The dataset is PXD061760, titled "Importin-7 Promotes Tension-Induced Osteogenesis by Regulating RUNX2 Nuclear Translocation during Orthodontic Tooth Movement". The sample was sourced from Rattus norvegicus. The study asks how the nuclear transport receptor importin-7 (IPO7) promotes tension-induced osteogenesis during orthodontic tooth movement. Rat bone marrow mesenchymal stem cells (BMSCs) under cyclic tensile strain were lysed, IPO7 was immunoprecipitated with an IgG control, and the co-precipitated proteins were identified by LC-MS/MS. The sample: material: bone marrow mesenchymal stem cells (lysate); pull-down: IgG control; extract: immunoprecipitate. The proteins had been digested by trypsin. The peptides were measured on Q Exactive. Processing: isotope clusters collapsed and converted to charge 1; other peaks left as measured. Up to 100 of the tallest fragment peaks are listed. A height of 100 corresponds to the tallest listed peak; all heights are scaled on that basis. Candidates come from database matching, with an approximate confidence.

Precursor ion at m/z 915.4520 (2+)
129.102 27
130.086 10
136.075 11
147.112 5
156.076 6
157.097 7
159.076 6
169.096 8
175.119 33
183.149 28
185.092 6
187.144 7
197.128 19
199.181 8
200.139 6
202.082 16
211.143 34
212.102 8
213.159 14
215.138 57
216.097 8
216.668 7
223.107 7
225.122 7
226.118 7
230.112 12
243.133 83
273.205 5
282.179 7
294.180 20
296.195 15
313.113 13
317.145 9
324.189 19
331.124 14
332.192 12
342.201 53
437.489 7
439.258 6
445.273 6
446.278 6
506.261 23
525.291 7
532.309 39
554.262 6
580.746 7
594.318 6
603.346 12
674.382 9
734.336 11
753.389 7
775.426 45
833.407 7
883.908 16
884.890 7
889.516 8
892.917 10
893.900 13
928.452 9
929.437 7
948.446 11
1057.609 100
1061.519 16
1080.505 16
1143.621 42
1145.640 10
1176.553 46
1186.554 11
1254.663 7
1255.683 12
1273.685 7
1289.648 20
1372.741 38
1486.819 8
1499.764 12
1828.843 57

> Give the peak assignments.
129.102 (y(1)-H2O); 130.086 (y(1)-NH3); 147.112 (y(1)); 202.082 (b(2)); 294.180 (y(2)); 313.113 (b(3)-H2O); 331.124 (b(3)); 506.261 (y(4)); 734.336 (y(6)); 833.407 (y(7)); 948.446 (y(8)); 1061.519 (y(9)); 1176.553 (y(10)); 1289.648 (y(11)); 1499.764 (y(13))

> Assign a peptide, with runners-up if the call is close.
NSEPLIN(+0.98)LDVNNPDFK (confident)

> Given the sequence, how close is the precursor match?
Calculation gives m/z 915.4494, hence an error of +2.8 ppm.

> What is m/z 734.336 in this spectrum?
The ion observed at m/z 734.336 is y(6). It represents the last 6 residues (NNPDFK), charge 1+.

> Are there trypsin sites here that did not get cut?
Zero missed sites.